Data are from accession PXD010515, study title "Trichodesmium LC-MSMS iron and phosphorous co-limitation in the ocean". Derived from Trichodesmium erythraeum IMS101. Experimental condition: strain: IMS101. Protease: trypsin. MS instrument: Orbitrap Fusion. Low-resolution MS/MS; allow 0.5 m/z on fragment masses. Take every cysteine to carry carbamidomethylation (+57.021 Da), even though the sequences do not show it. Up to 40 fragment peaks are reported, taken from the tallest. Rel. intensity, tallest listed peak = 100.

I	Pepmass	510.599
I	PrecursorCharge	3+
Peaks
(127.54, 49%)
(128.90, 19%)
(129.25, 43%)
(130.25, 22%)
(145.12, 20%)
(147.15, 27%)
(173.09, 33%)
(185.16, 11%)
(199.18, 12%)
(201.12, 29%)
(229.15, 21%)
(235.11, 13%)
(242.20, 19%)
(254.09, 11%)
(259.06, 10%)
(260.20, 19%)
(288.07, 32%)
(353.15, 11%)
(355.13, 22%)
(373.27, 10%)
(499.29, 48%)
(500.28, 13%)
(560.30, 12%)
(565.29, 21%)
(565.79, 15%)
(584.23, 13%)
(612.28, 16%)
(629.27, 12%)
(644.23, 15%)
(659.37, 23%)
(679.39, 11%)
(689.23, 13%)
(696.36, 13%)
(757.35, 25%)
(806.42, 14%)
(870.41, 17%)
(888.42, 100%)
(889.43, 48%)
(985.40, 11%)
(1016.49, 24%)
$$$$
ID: GDDLLKGGDGNDILK
How sure: almost certain
Modifications: none | Monoisotopic mass: 1528.7733 Da | Intensity explained: 49% | Bond coverage: 9 of 14 | Observed mass: 1528.775 Da
Interpreted peaks: y1 (147.15) | y2 (260.20) | y3 (373.27) | y6 (659.37) | y9 (888.42) | y10 (1016.49) | y11++ (565.29) | y13++ (679.39) | b2 (173.09) | b3 (288.07) | b4++ (201.12) | y2-H2O (242.20) | y7-NH3 (757.35) | y9-H2O (870.41) | y9 isotope (889.43)